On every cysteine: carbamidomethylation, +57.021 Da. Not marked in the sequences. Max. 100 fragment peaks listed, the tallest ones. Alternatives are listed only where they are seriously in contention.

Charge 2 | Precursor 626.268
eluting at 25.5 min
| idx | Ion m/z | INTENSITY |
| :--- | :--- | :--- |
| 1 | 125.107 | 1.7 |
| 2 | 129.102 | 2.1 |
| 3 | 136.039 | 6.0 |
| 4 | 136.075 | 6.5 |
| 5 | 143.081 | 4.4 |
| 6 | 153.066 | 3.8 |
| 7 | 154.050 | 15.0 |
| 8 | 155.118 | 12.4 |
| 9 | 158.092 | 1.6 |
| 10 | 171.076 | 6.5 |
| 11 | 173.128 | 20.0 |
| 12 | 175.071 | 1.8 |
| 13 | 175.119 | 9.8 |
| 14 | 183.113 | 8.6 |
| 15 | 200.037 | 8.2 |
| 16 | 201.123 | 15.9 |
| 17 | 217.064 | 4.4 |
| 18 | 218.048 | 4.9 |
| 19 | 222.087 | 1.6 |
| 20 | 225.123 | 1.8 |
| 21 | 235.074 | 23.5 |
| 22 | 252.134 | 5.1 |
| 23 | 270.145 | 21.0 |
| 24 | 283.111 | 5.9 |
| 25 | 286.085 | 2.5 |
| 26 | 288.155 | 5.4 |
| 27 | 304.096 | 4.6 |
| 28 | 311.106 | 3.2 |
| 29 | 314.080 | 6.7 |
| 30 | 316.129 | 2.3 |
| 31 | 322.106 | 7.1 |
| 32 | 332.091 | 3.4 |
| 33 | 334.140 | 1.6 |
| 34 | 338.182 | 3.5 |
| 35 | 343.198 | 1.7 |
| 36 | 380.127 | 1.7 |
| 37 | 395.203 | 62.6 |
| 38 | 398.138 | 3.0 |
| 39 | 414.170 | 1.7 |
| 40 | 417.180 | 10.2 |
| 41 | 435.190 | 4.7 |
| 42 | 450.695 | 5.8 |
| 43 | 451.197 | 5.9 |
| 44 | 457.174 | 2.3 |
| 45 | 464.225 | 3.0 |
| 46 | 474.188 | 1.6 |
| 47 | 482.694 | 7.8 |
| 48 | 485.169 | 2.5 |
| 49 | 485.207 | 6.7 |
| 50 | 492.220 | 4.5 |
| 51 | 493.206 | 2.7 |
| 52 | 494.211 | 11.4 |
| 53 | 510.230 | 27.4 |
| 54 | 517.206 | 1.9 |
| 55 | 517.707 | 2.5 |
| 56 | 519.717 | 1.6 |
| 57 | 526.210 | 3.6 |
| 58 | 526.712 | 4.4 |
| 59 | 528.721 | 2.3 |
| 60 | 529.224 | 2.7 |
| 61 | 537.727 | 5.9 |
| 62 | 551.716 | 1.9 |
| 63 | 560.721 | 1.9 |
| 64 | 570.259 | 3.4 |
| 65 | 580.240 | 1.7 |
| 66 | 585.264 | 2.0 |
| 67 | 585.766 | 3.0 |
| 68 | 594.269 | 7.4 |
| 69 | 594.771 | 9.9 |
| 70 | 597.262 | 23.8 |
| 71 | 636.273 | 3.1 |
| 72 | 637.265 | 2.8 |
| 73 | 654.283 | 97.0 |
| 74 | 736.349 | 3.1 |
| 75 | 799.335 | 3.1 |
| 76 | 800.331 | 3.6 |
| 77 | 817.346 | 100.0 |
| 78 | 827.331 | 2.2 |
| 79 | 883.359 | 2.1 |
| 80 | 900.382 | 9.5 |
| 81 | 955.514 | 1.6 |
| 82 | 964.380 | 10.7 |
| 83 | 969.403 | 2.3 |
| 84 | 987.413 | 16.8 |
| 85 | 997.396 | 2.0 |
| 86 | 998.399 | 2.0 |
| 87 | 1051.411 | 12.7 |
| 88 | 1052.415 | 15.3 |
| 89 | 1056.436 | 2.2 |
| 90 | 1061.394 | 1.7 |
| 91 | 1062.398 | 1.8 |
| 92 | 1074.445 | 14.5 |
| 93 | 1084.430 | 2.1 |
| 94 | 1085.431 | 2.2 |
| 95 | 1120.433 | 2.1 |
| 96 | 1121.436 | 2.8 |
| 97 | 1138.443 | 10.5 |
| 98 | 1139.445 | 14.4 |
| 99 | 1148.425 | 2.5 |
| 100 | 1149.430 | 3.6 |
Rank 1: LSSM(ox)YGSN(deam)GYR, probability 99%
PTMs: oxidation on M4 and deamidation on N8 | Chemical formula: C52H78N14O20S | Matched intensity: 80% | Bond coverage: 10 of 10 | Neutral mass: 1250.521 Da | Order not shown by the fragments: none
Interpreted peaks:
| m/z | ion |
|---|---|
| 175.119 | y1 |
| 338.182 | y2 |
| 395.203 | y3 |
| 510.230 | y4 |
| 597.262 | y5 |
| 654.283 | y6 |
| 817.346 | y7 |
| 964.380 | y8 |
| 482.694 | y8^2 |
| 1051.411 | y9 |
| 526.210 | y9^2 |
| 1138.443 | y10 |
| 201.123 | b2 |
| 288.155 | b3 |
| 435.190 | b4 |
| 158.092 | y1-17 |
| 492.220 | y4-18 |
| 493.206 | y4-17 |
| 636.273 | y6-18 |
| 799.335 | y7-18 |
| 900.382 | y8-64 |
| 450.695 | y8-64^2 |
| 987.413 | y9-64 |
| 494.211 | y9-64^2 |
| 517.206 | y9-18^2 |
| 1074.445 | y10-64 |
| 1120.433 | y10-18 |
| 560.721 | y10-18^2 |
| 183.113 | b2-18 |
| 270.145 | b3-18 |
| 417.180 | b4-18 |
| 580.240 | b5-18 |
| 637.265 | b6-18 |
| 173.128 | a2 |
| 594.269 | prec-64^2 |
| 175.071 | int(SS) |
| 217.064 | int(SM(ox)-18) |
| 235.074 | int(SM(ox)) |
| 283.111 | int(M(ox)Y-28) |
| 304.096 | int(SSM(ox)-18) |
| 311.106 | int(M(ox)Y) |
| 322.106 | int(SSM(ox)) |
| 380.127 | int(SM(ox)Y-18) |
| 398.138 | int(SM(ox)Y) |
| 485.169 | int(SSM(ox)Y) |
| 136.075 | imm. Y |
| 451.197 | y8-64^2 iso1 |
| 526.712 | y9^2 iso1 |
| 594.771 | prec-64^2 iso1 |
| 1052.415 | y9 iso1 |
| 1121.436 | y10-18 iso1 |
| 1139.445 | y10 iso1 |

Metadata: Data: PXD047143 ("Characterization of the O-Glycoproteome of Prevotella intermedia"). The sample originates from Prevotella intermedia ATCC 25611 = DSM 20706. Experimental condition: strain: ATCC 25611. The protease here was trypsin. Measured on Orbitrap Fusion Lumos.